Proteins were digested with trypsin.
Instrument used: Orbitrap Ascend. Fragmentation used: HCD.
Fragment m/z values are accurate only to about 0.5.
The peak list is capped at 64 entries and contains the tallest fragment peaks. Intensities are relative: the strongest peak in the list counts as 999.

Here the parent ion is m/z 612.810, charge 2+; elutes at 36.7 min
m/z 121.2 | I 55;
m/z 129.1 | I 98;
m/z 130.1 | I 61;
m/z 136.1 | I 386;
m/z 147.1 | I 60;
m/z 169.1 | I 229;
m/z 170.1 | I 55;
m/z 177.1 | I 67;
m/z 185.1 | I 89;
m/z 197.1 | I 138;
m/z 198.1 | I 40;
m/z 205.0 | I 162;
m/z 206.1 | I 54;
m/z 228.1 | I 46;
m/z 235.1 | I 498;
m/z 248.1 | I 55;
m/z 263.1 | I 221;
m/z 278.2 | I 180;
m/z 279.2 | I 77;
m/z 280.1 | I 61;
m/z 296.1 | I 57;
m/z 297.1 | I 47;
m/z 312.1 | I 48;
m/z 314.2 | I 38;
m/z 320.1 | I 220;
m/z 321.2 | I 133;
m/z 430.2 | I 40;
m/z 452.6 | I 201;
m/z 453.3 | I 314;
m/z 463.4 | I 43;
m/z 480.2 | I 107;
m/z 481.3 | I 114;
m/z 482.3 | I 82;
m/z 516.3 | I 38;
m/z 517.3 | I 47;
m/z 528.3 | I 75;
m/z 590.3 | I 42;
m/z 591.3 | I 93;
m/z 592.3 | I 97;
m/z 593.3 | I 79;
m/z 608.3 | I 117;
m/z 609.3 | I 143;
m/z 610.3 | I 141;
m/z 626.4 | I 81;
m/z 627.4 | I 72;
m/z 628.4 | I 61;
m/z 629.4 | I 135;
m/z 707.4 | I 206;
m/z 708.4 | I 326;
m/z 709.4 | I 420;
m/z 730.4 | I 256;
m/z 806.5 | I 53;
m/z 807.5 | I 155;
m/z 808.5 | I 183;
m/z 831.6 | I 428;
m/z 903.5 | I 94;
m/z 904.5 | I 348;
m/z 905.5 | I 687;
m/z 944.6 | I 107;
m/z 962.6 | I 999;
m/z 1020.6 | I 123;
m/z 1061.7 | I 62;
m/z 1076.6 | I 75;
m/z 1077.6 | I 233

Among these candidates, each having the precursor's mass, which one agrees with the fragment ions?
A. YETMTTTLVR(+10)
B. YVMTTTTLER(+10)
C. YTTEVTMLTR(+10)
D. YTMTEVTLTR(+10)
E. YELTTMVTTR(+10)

B, which is YVMTTTTLER(+10). Matched b and y fragment ions: 4 for A, 10 for B, 4 for C, 3 for D and 3 for E.

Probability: 99%
Fragment matches: 185.1 y1, 235.1 a2, 263.1 b2, 296.1 y2-H2O, 314.2 y2, 528.3 y4, 629.4 y5, 730.4 y6, 831.6 y7, 944.6 y8-H2O, 962.6 y8, 1061.7 y9